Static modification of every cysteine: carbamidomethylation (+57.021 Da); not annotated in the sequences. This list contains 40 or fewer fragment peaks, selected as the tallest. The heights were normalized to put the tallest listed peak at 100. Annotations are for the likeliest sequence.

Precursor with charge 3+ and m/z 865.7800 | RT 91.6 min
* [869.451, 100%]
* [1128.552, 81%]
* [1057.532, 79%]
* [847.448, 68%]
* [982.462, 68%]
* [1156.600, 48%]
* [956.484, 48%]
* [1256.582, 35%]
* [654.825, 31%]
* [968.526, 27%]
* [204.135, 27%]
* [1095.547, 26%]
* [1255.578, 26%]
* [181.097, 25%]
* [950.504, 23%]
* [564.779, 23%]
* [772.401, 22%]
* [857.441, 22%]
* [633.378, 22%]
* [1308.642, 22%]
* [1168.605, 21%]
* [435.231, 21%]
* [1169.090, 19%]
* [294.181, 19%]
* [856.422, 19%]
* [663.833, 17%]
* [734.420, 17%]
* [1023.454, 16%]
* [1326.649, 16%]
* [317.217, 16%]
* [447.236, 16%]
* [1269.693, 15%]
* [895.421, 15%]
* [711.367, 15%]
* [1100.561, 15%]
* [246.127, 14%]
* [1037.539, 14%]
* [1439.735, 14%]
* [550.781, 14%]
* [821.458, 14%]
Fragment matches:
ion	m/z
y3 +YHK	447.236
y6 +PEV	772.401
y7 +P	869.451
y7 2+	435.231
y8 +S	956.484
y9 +T	1057.532
y10 +V	1156.600
y11 +L	1269.693
b6	633.378
b7 +T	734.420
b8 +S	821.458
b9 +F	968.526
b10 +C	1128.552
b10 2+	564.779
b12 +PT	1326.649
b12 2+	663.833
b13 +L	1439.735
b9-H2O	950.504
b12-H2O	1308.642
b12-H2O 2+	654.825
b13-H2O 2+	711.367
a10	1100.561
Proposed sequence: [Delta:H(2)C(2)]-LLSHGVTSFCPTLVTSPPEVYHK 0.70
Neutral mass: 2594.318 Da

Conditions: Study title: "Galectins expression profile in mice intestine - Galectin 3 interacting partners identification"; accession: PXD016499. Species sampled: Mus musculus. The sample: strain: C57BL/6; material: jejunum enterocytes. Enzyme: trypsin. MS/MS fragmentation: HCD.